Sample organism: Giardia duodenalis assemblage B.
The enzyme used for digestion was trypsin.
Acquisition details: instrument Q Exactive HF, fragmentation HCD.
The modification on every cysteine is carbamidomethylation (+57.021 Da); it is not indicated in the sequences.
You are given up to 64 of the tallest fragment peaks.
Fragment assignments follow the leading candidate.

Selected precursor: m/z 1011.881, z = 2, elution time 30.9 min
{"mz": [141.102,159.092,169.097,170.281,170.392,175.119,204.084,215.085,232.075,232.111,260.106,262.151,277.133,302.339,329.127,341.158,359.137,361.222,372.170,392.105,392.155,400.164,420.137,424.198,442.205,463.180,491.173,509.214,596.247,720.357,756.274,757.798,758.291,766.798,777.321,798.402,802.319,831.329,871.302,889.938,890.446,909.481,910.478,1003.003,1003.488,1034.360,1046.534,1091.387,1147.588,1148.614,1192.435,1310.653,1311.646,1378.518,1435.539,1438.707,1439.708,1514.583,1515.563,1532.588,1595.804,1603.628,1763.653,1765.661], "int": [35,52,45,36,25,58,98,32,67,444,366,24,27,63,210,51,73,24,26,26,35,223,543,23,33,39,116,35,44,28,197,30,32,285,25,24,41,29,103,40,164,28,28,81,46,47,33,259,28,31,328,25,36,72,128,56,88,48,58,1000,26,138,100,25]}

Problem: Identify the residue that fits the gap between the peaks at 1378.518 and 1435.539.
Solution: Observed difference: 57.021. Matching residue: glycine (G). Residue mass: 57.021.

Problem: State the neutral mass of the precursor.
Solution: Take the m/z, subtract 1.00728, multiply what remains by 2, and you get 2021.747 Da.

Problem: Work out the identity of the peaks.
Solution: 1532.588 y(13), 420.137 b(3), 232.111 a(2), 260.106 b(2), 1192.435 y(10), 766.798 y(13)++, 1091.387 y(9), 329.127 internal-CAP, 756.274 y(6), 1603.628 y(14), 1435.539 y(12), 491.173 b(4), 871.302 y(7), 1763.653 y(15), 1378.518 y(11), 232.075 internal-CA, 175.119 y(1), 1515.563 y(13)-NH3, 159.092 imm. W, 341.158 internal-PGW, 1514.583 y(13)-H2O, 1034.360 y(8), 169.097 internal-AP, 596.247 y(5), 802.319 y(14)++, 463.180 a(4), 141.102 internal-AP-CO, 509.214 y(4), 442.205 internal-PGWT, 758.291 y(13)-NH3++, 757.798 y(13)-H2O++, 831.329 b(7), 262.151 y(2)

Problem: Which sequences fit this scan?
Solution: CVCAPGWTGYDCSSCSR [firm, 99%]

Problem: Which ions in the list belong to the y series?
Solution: y1, y2, y4, y5, y6, y7, y8, y9, y10, y11, y12, y13, y14 and y15.

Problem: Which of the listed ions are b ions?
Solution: b2, b3, b4 and b7.